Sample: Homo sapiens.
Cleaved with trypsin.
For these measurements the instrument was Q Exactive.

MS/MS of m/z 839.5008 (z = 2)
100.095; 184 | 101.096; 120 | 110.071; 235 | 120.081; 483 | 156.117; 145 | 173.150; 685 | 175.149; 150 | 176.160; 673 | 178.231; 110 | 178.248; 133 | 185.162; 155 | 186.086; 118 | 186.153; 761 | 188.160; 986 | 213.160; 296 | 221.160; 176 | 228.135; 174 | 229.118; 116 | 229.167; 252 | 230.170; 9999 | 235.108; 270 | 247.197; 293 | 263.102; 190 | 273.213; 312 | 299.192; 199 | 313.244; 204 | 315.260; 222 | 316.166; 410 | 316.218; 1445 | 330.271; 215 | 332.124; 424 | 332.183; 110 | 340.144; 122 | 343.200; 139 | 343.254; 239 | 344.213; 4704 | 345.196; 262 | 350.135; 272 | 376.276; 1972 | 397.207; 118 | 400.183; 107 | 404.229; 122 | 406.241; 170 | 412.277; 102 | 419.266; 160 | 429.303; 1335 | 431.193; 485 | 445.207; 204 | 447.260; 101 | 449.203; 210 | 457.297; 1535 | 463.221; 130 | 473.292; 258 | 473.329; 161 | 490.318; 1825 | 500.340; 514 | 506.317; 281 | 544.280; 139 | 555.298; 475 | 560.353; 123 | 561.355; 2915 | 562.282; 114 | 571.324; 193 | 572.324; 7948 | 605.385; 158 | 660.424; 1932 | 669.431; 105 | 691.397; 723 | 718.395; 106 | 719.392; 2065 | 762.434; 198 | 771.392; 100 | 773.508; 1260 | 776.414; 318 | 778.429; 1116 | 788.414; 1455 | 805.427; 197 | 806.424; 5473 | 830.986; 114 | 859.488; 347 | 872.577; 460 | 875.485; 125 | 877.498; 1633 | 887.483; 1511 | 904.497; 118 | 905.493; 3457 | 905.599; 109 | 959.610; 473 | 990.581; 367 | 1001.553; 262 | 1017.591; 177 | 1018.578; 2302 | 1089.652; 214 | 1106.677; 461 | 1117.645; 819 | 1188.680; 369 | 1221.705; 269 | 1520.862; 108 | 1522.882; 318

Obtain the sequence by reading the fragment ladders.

For the precursor at m/z 839.5008 in charge state 2+, the neutral mass is 1676.987 Da.

y fragments, read from the C-terminus, starting with one water and one proton (19.018):
y1 376.276: +357.258 = K(+229.16)
y2 490.318: +114.042 = N
y3 561.355: +71.037 = A
y4 660.424: +99.069 = V
y5 773.508: +113.084 = L/I
y6 872.577: +99.069 = V
y7 959.610: +87.033 = S
y8 1106.677: +147.067 = F
y9 1221.705: +115.028 = D
From the final y ion to the full peptide (MH+): 456.29 = perhaps A + R, or L/I + N, or Q + V, after taking off the terminal +229.16 (order unknown)

Here is the b series, read from the N-terminus and starting from a proton (1.007):
b1 344.213: +343.206 = N with the terminal +229.16
b2 457.297: +113.084 = L/I
b3 572.324: +115.027 = D
b4 719.392: +147.068 = F
b5 806.424: +87.032 = S
b6 905.493: +99.069 = V
b7 1018.578: +113.085 = L/I
b8 1117.645: +99.067 = V
b9 1188.680: +71.035 = A
Interval from the last b ion to the full peptide (MH+ less H2O): 471.30 = perhaps K(+229.16) + N (order unknown)

The matched peptide reads [TMT6plex]-NLDFSVIVANK[TMT6plex] and has a calculated mass of 1676.987 Da. Caveat: nothing in these steps tells L from I.

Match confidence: 99%
Assigned peaks: 230.170 -> whole tag, 572.324 -> b3, 806.424 -> b5, 344.213 -> b1, 905.493 -> b6, 561.355 -> y3, 1018.578 -> b7, 719.392 -> b4, 376.276 -> y1, 660.424 -> y4, 490.318 -> y2, 877.498 -> a6, 457.297 -> b2, 887.483 -> b6-H2O, 788.414 -> b5-H2O, 316.218 -> a1, 429.303 -> a2, 773.508 -> y5, 778.429 -> a5, 1117.645 -> b8, 691.397 -> a4, 120.081 -> F immonium, 555.298 -> b3-NH3, 959.610 -> y7, 1106.677 -> y8, 872.577 -> y6, 332.124 -> internal DFS-H2O, 1188.680 -> b9, 990.581 -> a7, 213.160 -> internal VI, 350.135 -> internal DFS, 235.108 -> internal FS, 1221.705 -> y9, 1001.553 -> b7-NH3, 473.292 -> y2-NH3, 1089.652 -> y8-NH3, 449.203 -> internal DFSV, 263.102 -> internal DF, 463.221 -> internal LDFS, 186.086 -> internal AN, 229.118 -> internal LD, 830.986 -> prec-NH3++, 447.260 -> internal FSVI